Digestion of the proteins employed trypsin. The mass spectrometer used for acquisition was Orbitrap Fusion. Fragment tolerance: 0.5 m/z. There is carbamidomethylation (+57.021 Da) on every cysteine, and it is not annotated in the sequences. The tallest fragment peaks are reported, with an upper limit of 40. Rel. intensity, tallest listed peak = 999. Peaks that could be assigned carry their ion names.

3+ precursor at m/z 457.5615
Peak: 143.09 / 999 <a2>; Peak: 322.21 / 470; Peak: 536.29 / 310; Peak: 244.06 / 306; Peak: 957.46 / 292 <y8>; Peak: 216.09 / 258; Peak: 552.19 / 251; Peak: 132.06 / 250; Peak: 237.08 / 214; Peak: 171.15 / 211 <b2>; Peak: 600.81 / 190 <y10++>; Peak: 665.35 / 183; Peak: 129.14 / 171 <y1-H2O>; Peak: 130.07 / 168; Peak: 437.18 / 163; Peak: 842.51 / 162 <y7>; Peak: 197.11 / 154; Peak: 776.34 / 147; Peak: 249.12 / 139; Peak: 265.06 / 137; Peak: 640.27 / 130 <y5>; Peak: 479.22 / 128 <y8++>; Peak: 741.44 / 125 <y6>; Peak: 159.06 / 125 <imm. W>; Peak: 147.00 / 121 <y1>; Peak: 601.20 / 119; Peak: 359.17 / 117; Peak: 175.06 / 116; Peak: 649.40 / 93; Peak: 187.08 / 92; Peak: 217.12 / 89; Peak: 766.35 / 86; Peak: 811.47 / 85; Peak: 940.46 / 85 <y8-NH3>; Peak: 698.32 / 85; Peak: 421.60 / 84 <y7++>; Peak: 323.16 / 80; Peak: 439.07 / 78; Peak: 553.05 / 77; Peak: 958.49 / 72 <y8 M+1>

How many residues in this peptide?
A total of 12 residues.

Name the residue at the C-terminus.
K, lysine.

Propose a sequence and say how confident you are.
- GLGWDTTHENLK 99%

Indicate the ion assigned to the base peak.
Identity of m/z 143.09: a2 - the first 2 residues (GL), charge 1+, minus CO.